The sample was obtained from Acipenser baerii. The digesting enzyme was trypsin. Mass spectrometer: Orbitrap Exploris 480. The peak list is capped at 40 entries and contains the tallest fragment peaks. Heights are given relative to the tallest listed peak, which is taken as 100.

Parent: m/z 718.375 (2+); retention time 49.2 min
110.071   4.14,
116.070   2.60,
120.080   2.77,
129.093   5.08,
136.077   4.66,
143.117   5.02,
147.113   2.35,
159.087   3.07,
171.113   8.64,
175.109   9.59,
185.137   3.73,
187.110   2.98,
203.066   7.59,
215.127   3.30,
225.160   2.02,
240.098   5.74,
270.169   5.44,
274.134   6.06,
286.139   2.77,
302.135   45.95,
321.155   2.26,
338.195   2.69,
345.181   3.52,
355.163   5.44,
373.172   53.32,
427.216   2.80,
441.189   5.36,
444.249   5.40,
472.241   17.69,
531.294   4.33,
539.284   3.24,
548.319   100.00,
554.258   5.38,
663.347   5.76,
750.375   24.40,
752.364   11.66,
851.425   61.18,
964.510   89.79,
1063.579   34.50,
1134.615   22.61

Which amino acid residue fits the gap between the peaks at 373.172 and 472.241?
Between the peaks lies a gap of 99.069, matching valine (V), for which the residue mass is 99.068.

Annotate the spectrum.
548.319 → y4
663.347 → y5 +D
750.375 → y6 +S
851.425 → y7 +T
964.510 → y8 +I
1063.579 → y9 +V
1134.615 → y10 +A
203.066 → b2 +SD
302.135 → b3 +V
373.172 → b4 +A
472.241 → b5 +V
321.155 → y2-NH3
531.294 → y4-NH3
355.163 → b4-H2O
444.249 → a5
143.117 → internal VA-CO
171.113 → internal VA
286.139 → internal DVA
136.077 → imm(Y)

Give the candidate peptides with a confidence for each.
SDVAVITSDPLYR [near certain]